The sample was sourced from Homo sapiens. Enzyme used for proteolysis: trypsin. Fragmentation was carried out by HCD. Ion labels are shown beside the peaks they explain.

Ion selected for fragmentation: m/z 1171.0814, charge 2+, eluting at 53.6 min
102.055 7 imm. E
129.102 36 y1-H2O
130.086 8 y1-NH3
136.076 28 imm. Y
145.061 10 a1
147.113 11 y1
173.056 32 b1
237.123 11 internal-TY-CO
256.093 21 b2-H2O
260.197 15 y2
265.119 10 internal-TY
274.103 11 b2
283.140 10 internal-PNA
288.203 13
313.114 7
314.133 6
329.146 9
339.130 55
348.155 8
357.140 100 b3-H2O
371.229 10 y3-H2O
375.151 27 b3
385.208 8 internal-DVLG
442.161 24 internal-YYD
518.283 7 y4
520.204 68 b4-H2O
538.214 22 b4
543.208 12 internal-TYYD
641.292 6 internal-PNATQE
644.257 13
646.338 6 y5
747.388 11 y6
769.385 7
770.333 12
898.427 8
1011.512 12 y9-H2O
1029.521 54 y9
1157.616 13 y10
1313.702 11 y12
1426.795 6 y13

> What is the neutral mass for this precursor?
It is 2340.148 Da, since (m/z − 1.00728) × 2 gives that value.

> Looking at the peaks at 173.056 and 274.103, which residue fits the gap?
A difference of 101.047 is observed; it matches threonine (T), residue mass 101.048.

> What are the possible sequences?
(+43.01)-ETTYYDVLGVKPNATQEELK [confident, 99%]

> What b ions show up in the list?
b1, b2, b3 and b4.